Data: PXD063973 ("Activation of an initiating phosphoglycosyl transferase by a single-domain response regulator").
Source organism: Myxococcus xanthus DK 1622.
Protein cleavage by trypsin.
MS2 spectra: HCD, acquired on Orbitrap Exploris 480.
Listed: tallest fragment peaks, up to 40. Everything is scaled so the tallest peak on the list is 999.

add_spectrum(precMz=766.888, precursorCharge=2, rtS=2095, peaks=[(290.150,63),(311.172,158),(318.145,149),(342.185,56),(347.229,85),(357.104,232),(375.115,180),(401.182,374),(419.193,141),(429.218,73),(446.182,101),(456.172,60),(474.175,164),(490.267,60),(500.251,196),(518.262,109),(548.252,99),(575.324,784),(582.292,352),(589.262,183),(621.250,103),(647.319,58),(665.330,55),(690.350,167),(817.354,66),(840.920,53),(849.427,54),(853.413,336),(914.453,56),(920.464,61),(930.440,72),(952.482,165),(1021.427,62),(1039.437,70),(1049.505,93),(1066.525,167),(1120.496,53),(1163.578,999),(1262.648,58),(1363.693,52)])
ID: GLEALEAAVQSTMGR (60%)
Measured neutral mass: 1531.761 Da
Peak identities: 849.43 is y8, 920.46 is y9, 1049.51 is y10
Probable second peptide in the scan: DDSGVFPGYTVPNVYDPMISK [z=3] - 347.23 is y3, 375.12 is b4, 575.32 is y5, 621.25 is b6, 690.35 is y6, 853.41 is y7, 952.48 is y8, 1039.44 is b10, 1066.53 is y9, 1163.58 is y10, 1262.65 is y11, 1363.69 is y12